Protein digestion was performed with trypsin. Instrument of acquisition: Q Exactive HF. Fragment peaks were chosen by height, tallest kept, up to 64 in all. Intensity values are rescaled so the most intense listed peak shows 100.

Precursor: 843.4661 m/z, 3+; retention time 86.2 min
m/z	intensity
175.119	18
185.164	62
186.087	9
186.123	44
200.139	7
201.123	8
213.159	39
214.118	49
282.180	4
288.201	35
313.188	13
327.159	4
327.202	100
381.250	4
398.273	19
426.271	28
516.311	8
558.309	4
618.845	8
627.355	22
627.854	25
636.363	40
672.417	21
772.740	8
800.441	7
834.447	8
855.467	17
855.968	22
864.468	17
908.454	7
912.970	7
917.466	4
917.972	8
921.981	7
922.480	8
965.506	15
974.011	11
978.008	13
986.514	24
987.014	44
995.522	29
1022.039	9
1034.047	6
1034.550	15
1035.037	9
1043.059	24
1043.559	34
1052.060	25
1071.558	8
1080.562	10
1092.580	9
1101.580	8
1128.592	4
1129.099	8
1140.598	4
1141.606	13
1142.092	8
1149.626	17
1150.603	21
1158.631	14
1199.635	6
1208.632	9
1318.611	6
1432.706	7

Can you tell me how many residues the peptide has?
22 residues.

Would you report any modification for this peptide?
None to report.

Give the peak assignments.
175.12 (y1 +R) | 288.20 (y2 +L) | 516.31 (y4 +VE) | 672.42 (y5 +R) | 636.36 (y11²⁺) | 864.47 (y15²⁺) | 921.98 (y16²⁺ +D) | 995.52 (y17²⁺ +F) | 1052.06 (y18²⁺ +I) | 1101.58 (y19²⁺ +V) | 1158.63 (y20²⁺ +N) | 213.16 (b2 +IV) | 327.20 (b3 +N) | 426.27 (b4 +V) | 1043.56 (b9) | 627.36 (y11-H2O²⁺) | 627.85 (y11-NH3²⁺) | 855.47 (y15-H2O²⁺) | 855.97 (y15-NH3²⁺) | 912.97 (y16-H2O²⁺) | 986.51 (y17-H2O²⁺) | 987.01 (y17-NH3²⁺) | 1043.06 (y18-H2O²⁺) | 1092.58 (y19-H2O²⁺) | 1149.63 (y20-H2O²⁺) | 1199.64 (y21-NH3²⁺) | 834.45 (b15-NH3²⁺) | 185.16 (a2) | 398.27 (a4) | 186.12 (int. VN-CO) | 201.12 (int. LS) | 214.12 (int. VN) | 313.19 (int. VNV) | 922.48 (y16²⁺ M+1)

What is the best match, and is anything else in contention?
IVNVIFDEIVDALSRGDRVELR
Reliability: very strong, 98%

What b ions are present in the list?
b2, b3, b4 and b9.

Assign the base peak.
That's b3 at m/z 327.202, in other words the first 3 residues (IVN), charge 1+.